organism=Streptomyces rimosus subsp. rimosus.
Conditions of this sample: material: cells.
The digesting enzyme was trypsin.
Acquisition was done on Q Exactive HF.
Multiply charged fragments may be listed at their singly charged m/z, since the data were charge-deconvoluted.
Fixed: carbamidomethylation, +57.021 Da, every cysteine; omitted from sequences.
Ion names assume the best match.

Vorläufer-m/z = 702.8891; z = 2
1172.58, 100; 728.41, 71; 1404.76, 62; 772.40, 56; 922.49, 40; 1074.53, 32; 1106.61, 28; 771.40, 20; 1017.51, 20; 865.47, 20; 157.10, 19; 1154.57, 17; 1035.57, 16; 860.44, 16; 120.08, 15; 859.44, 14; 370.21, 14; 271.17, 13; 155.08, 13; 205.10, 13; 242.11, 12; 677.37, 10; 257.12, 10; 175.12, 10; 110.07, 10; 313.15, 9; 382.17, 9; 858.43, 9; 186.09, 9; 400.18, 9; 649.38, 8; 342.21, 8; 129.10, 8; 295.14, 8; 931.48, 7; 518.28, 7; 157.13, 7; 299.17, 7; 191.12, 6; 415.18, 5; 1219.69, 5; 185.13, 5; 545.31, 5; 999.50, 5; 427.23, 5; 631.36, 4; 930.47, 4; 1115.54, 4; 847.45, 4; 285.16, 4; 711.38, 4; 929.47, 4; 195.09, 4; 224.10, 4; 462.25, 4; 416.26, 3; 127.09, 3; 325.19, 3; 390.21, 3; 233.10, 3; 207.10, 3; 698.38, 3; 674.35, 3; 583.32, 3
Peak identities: {"175.12": "y1 +R", "390.21": "y4 +SGA", "631.36": "y7 +LGA", "728.41": "y8 +P", "865.47": "y9 +H", "922.49": "y10 +G", "1035.57": "y11 +L", "1106.61": "y12 +A", "1219.69": "y13 +I", "186.09": "b3 +GGA", "299.17": "b4 +I", "370.21": "b5 +A", "677.37": "b8 +LGH", "711.38": "y8-NH3", "847.45": "y9-H2O", "271.17": "a4", "342.21": "a5", "649.38": "a8", "110.07": "imm. H"}
Best hit: GGAIALGHPLGASGAR (prob. 0.99)
Mods: none; Formula: C60H101N21O18; Monoisotopic mass: 1403.7633 Da; Share of listed intensity explained: 33%